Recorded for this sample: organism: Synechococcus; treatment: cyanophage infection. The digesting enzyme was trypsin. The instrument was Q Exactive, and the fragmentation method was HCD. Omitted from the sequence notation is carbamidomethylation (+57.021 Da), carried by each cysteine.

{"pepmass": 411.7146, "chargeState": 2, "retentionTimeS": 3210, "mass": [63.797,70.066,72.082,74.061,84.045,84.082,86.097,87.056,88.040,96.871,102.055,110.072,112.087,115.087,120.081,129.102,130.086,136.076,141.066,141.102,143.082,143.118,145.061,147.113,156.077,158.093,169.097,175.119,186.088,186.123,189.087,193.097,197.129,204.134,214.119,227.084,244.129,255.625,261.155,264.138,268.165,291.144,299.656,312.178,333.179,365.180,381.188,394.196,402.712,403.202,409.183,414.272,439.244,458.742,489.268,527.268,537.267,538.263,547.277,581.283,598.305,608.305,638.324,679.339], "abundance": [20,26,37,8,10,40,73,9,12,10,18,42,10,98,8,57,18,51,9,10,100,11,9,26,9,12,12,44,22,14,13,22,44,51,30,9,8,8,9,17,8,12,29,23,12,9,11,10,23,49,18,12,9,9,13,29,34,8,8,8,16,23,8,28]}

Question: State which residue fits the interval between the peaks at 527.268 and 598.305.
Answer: Spacing 71.037 -> alanine (A), residue mass 71.037.

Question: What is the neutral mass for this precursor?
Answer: First m/z − 1.00728, then × 2: 821.415 Da.

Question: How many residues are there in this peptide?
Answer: The peptide has 7 residues.

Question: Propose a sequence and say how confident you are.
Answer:
  (pyro)-QLANTHR - fairly confident

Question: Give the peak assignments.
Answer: Imm-T = 74.06, a1 = 84.05, Imm-L/I = 86.10, Imm-N = 87.06, Imm-H = 110.07, Imm-R-NH3 = 112.09, y1-NH3 = 158.09, y1 = 175.12, a2 = 197.13, y4-NH3++ = 255.63, y4++ = 264.14, a3 = 268.17, y5-NH3++ = 291.14, y5++ = 299.66, y2 = 312.18, parent-H2O++ = 402.71, parent-NH3++ = 403.20, y4 = 527.27, y5-NH3 = 581.28, y5 = 598.31